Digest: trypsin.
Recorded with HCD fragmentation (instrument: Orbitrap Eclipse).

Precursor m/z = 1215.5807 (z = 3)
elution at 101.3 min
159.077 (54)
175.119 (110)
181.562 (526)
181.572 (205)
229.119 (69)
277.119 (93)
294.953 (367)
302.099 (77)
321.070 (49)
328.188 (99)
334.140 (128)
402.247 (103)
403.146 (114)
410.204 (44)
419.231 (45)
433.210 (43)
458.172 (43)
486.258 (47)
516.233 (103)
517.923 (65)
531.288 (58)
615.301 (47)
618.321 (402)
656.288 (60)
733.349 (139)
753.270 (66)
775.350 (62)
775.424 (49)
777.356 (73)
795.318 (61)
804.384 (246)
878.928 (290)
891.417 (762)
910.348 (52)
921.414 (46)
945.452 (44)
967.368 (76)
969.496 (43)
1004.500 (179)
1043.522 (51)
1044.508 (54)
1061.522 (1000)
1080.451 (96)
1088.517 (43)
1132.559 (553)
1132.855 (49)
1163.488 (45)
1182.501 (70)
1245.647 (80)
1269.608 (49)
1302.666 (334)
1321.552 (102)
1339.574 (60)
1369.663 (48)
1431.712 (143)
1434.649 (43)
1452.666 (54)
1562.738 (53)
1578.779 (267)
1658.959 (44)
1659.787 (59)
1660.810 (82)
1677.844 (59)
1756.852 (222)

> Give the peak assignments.
159.077 internal TG, 175.119 y1, 229.119 b2, 277.119 internal FE, 302.099 internal GED, 321.070 internal C(cam)C(cam), 328.188 b3, 334.140 internal FEG, 402.247 y3, 403.146 internal TGED, 433.210 internal FDK(ac), 531.288 y4, 618.321 y5, 733.349 y6, 777.356 b13 2+, 795.318 b6, 804.384 y7, 891.417 y8, 910.348 b7, 1004.500 y9, 1043.522 y10-H2O, 1061.522 y10, 1080.451 b8, 1088.517 y21-NH3 2+, 1132.559 y11, 1163.488 b9-H2O, 1245.647 y12, 1302.666 y13, 1321.552 b11-H2O, 1339.574 b11, 1431.712 y14, 1434.649 b12-H2O, 1578.779 y15, 1660.810 y16-NH3, 1677.844 y16

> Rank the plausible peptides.
1. IDVC(cam)C(cam)FDK(ac)TGTLTGEDLVFEGLAGISADSENIR (99%)

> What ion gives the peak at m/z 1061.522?
Identity of m/z 1061.522: y10 - the last 10 residues (GISADSENIR), charge 1+.

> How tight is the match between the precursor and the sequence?
Theoretical m/z 1215.5747; mass error +5.0 ppm.

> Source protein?
Endoplasmic reticulum transmembrane helix translocase (SPF1, P39986), residues 481 to 513.

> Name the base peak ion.
m/z 1061.522 is due to y10, that is, the last 10 residues (GISADSENIR), charge 1+.